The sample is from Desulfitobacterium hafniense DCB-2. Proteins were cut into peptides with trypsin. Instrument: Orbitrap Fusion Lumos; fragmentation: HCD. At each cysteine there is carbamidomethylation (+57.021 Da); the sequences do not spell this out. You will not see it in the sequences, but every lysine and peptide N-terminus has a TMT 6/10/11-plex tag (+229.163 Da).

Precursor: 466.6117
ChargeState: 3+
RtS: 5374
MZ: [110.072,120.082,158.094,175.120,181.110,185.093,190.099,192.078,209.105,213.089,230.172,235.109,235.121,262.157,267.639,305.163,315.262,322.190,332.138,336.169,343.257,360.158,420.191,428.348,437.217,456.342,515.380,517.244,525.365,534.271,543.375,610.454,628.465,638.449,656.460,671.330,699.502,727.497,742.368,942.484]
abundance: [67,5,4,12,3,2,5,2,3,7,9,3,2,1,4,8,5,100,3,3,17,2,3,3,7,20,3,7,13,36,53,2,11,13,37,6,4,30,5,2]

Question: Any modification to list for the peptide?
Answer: No, nothing to report.

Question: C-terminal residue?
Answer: R (arginine).

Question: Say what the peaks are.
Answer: y1 at 175.12, y2 at 322.19, y3 at 437.22, y4 at 534.27, y4++ at 267.64, y5 at 671.33, y5++ at 336.17, y6 at 742.37, y8 at 942.48, b1 at 343.26, b2 at 456.34, b3 at 543.38, b4 at 656.46, b5 at 727.50, y1-NH3 at 158.09, y2-NH3 at 305.16, y3-NH3 at 420.19, y4-NH3 at 517.24, b3-H2O at 525.37, b4-H2O at 638.45, a1 at 315.26, a2 at 428.35, a3 at 515.38, a4 at 628.47, a5 at 699.50, int. AH-CO at 181.11, int. PD-CO at 185.09, int. AH at 209.11, int. PD at 213.09, int. HP at 235.12, int. PDF at 360.16, imm. H at 110.07, imm. F at 120.08, intact tag at 230.17

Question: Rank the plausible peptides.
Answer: LISIAHPDFR
Conf.: fairly confident, 85%
Also possible: LISLAHPDFR, doubtful, 10%

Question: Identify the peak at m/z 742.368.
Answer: m/z 742.368, ion y6, the last 6 residues (AHPDFR), charge 1+.